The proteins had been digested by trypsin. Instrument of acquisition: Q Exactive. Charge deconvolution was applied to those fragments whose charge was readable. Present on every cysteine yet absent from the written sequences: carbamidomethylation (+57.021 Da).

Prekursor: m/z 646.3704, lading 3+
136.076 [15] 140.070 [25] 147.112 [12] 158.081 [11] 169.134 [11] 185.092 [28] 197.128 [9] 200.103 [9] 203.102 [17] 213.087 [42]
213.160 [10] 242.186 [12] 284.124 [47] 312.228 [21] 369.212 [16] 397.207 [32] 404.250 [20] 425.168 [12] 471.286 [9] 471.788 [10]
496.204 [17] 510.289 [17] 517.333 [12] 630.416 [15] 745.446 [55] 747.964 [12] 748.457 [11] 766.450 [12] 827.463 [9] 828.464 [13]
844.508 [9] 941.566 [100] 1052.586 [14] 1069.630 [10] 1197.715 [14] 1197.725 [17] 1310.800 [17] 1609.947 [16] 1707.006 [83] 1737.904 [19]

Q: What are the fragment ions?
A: 147.112 y1; 404.250 y4; 517.333 y5; 630.416 y6; 745.446 y7; 844.508 y8; 941.566 y9; 471.286 y9++; 1069.630 y10; 1197.725 y11; 1310.800 y12; 747.964 y14++; 1609.947 y15; 1707.006 y16; 242.186 y2-H2O; 1052.586 y10-NH3; 213.087 b2-H2O; 425.168 b4-H2O; 496.204 b5-H2O; 203.102 a2; 169.134 internal-PV-CO; 197.128 internal-PV; 284.124 internal-PDA; 397.207 internal-PDAI; 510.289 internal-PDAII; 471.788 y9++ isotope

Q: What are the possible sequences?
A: ETPDAIIKQPVDIISGLK (near certain, 99%)

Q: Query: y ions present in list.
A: y1, y4, y5, y6, y7, y8, y9, y10, y11, y12, y14, y15 and y16.